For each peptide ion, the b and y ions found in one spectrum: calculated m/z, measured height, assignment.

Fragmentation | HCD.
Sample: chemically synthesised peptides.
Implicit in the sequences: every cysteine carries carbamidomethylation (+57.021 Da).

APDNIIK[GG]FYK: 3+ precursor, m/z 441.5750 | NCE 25
147.113 16 y1
169.097 5 b2
284.124 3 b3
310.176 22 y2
350.195 7 y4²⁺
398.167 22 b4
406.737 7 y5²⁺
433.740 2 b7²⁺
457.245 40 y3
463.279 2 y6²⁺
511.251 64 b5
520.300 2 y7²⁺
577.814 4 y8²⁺
624.335 11 b6
626.340 48 y9²⁺
699.382 100 y4
812.466 20 y5
866.473 2 b7
925.551 3 y6
1039.594 3 y7
1154.620 2 y8

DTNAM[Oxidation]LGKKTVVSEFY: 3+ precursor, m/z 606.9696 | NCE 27
182.081 100 y1
217.082 12 b2
329.150 29 y2
331.125 7 b3
402.162 13 b4
549.197 10 b5
579.314 2 y10²⁺
588.308 3 b11²⁺
637.842 9 b12²⁺
662.281 6 b6
681.358 4 b13²⁺
709.373 2 y12²⁺
719.303 1 b7
744.892 3 y13²⁺
745.880 29 b14²⁺
801.913 13 y14²⁺
819.414 13 b15²⁺
1274.677 1 b12

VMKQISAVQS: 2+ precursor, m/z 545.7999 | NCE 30
106.050 15 y1
231.116 20 b2
234.108 100 y2
333.177 15 y3
344.197 4 b6²⁺
359.211 5 b3
379.715 21 b7²⁺
429.249 17 b8²⁺
487.270 26 b4
491.246 9 y5
493.279 5 b9²⁺
600.354 35 b5
687.386 14 b6
758.423 99 b7
857.491 79 b8
860.484 33 y8
991.524 11 y9

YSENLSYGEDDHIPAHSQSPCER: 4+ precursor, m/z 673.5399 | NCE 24
175.119 4 y1
251.103 33 b2
494.188 7 b4
550.243 4 y14³⁺
584.762 23 y10²⁺
607.272 10 b5
612.264 26 y16³⁺
648.277 5 y5
666.618 32 y17³⁺
694.304 4 b6
695.629 100 y18³⁺
709.833 2 y12²⁺
733.324 33 y19³⁺
767.347 2 y13²⁺
771.338 47 y20³⁺
776.336 4 y6
814.352 68 y21³⁺
824.860 9 y14²⁺
843.363 49 y22³⁺
863.368 4 y7
917.892 19 y16²⁺
999.424 20 y17²⁺
1000.427 5 y8
1042.940 23 y18²⁺
1043.432 20 b9
1168.516 6 y10